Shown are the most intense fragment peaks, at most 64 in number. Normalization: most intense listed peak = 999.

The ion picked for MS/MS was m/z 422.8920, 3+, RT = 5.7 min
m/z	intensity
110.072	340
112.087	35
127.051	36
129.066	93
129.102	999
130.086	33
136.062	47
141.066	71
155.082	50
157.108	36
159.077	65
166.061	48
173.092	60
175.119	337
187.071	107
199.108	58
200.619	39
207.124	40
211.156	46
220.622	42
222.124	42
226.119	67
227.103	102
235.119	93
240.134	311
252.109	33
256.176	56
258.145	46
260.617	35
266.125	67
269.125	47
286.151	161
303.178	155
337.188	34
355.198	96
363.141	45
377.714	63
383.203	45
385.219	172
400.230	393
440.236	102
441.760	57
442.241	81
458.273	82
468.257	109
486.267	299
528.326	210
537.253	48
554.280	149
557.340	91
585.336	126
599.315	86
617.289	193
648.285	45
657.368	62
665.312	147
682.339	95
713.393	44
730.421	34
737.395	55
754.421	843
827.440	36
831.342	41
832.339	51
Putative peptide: RVETVQNHQR
Conf.: very likely, 90%
Calculated monoisotopic mass: 1265.6589 Da
Precursor mass error: -3.7 ppm
Cleavages seen: 8 of 9
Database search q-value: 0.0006
Source protein: Intraflagellar transport protein 81 homolog (Ift81, O35594)
Observed mass: 1265.654 Da
Order not fixed by the main ion series: R1-V2
Assigned peaks: imm(H) (110.072), y1 (175.119), b4 (486.267), b3 (385.219), y2-NH3 (286.151), y2 (303.178), y4 (554.280), y5-NH3 (665.312), b5 (585.336), b4-H2O (468.257), y3 (440.236), y5 (682.339), a5 (557.340), a4 (458.273), b2 (256.176), y4-NH3 (537.253), b6 (713.393), y3^2+ (220.622), b7 (827.440), y1-H2O (157.108), imm(R-NH3) (112.087)

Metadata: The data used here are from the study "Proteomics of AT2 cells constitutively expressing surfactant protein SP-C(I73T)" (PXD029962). Taxonomy: Mus musculus. Sample details: strain: C57BL/6J; material: isolated lung alveolar type 2 cells; genotype: wild type (WT/CreERT). The protein sample was treated with trypsin for digestion. Fragmentation: HCD; instrument: Q Exactive HF.